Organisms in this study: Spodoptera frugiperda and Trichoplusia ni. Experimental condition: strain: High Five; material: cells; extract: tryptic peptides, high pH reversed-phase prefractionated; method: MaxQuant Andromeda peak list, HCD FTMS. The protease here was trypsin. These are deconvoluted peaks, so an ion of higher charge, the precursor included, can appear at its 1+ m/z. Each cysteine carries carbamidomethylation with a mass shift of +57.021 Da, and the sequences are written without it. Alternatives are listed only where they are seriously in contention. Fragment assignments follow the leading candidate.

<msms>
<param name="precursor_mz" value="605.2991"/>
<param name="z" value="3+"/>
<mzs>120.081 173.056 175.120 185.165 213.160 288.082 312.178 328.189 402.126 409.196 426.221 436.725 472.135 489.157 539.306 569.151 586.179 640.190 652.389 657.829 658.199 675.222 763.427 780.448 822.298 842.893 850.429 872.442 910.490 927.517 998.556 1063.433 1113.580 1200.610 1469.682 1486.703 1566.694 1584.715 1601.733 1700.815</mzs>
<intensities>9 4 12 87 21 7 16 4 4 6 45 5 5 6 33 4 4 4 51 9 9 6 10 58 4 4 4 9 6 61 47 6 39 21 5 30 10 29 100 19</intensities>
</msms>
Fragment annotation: {"1601.733": "y_14", "185.165": "a_2", "927.517": "y_7", "780.448": "y_6", "652.389": "y_5", "998.556": "y_8", "426.221": "y_3", "1113.580": "y_9", "539.306": "y_4", "1486.703": "y_13", "1584.715": "y_14-NH3", "213.160": "b_2", "1200.610": "y_10", "1700.815": "y_15", "312.178": "y_2", "175.120": "y_1", "763.427": "y_6-NH3", "120.081": "Imm-F", "657.829": "y_11++", "288.082": "int(DGD)", "910.490": "y_7-NH3", "409.196": "y_3-NH3", "1469.682": "y_13-NH3", "328.189": "b_3", "402.126": "int(DGDN)", "173.056": "int(DG)"}
Proposed sequence: LVDGDNSDAFQLINHR (99%)
Elemental formula: C77H120N24O27
Intensity explained: 90%
Stretches of unproven order: G4-D5